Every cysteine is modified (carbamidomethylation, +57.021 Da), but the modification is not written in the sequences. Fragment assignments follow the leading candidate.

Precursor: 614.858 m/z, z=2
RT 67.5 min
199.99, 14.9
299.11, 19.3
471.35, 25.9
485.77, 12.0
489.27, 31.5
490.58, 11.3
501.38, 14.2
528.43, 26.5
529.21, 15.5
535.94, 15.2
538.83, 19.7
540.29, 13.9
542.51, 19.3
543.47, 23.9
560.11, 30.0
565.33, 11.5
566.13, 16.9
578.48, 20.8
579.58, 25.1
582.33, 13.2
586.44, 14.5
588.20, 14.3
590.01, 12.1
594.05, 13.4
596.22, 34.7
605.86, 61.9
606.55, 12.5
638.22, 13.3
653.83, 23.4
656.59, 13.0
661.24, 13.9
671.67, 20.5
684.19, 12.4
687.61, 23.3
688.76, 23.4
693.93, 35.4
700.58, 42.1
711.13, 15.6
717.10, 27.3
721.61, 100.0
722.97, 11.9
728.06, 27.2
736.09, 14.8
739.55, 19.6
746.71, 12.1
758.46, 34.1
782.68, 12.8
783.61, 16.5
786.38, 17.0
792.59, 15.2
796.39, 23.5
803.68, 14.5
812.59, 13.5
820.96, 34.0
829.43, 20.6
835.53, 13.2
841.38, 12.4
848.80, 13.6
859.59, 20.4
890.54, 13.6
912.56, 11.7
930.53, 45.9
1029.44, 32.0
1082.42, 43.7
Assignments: 501.38 [y4]; 758.46 [y6 +AW]; 859.59 [y7 +T]; 930.53 [y8 +A]; 1029.44 [y9 +V]; 579.58 [y10++ +Q]; 199.99 [b2 +AQ]; 299.11 [b3 +V]; 471.35 [b5 +AT]; 841.38 [b8 +AWI]; 1082.42 [b10 +LQ]; 912.56 [y8-H2O]; 605.86 [parent-H2O++]
Putative IDs:
  AQVATAWILQK - secure
Molecular formula: C57H93N15O15 | Order not fixed by the main ion series: A6-W7, L9-Q10

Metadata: Bacteroid proteomes of near isogenic Rhizobium leguminosarum strains were compared between pea nodules (bv. viciae A34) and common bean nodules (bv. phaseoli 4292). Absolute protein abundance was measured with a Hi3 spike-in standard, using three biological replicates each run three times. Conditions of this sample: material: root nodule bacteroids. Digestion enzyme: trypsin. Instrument: LTQ Orbitrap, CID. Fragment tolerance: 0.5 m/z.